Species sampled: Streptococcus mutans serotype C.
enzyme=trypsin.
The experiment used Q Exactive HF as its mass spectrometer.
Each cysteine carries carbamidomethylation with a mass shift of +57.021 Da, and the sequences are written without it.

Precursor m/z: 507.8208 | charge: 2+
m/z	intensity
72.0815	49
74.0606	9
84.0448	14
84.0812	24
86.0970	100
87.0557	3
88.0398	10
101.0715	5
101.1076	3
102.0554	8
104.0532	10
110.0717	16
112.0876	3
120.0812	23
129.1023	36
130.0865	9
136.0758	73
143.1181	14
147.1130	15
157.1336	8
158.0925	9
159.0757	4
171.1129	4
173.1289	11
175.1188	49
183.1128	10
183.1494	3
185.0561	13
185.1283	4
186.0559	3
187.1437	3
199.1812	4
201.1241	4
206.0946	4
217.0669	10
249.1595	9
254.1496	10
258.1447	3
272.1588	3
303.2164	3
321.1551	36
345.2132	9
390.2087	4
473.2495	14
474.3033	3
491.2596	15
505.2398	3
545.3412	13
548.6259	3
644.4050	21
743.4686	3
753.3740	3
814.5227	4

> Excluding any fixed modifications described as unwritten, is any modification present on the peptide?
Nope.

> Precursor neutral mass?
Result 1013.627 Da; calc: (m/z − 1.00728) × 2.

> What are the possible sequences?
LSAVVASVLR
Match probability: 99%

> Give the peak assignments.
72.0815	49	imm(V)
74.0606	9	n/a
84.0448	14	n/a
84.0812	24	n/a
86.0970	100	imm(L/I)
87.0557	3	n/a
88.0398	10	n/a
101.0715	5	n/a
101.1076	3	n/a
102.0554	8	n/a
104.0532	10	n/a
110.0717	16	n/a
112.0876	3	imm(R-17)
120.0812	23	n/a
129.1023	36	n/a
130.0865	9	n/a
136.0758	73	n/a
143.1181	14	int AV-28
147.1130	15	n/a
157.1336	8	n/a
158.0925	9	y1-17
159.0757	4	int SA
171.1129	4	int AV
173.1289	11	a2
175.1188	49	y1
183.1128	10	b2-18
183.1494	3	n/a
185.0561	13	n/a
185.1283	4	n/a
186.0559	3	n/a
187.1437	3	n/a
199.1812	4	n/a
201.1241	4	b2
206.0946	4	n/a
217.0669	10	n/a
249.1595	9	n/a
254.1496	10	b3-18
258.1447	3	int SAV
272.1588	3	b3
303.2164	3	n/a
321.1551	36	n/a
345.2132	9	n/a
390.2087	4	n/a
473.2495	14	n/a
474.3033	3	y4
491.2596	15	n/a
505.2398	3	n/a
545.3412	13	y5
548.6259	3	n/a
644.4050	21	y6
743.4686	3	y7
753.3740	3	n/a
814.5227	4	y8

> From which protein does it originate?
Large ribosomal subunit protein uL13 (rplM, A0AAX1K2P0), residues 30 to 39.

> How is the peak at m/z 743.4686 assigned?
At m/z 743.4686: y7, corresponding to the last 7 residues (VVASVLR), charge 1+.

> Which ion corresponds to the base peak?
m/z 86.0970 corresponds to imm(L/I), i.e. the immonium ion of leucine or isoleucine.

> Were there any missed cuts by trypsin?
No site was missed.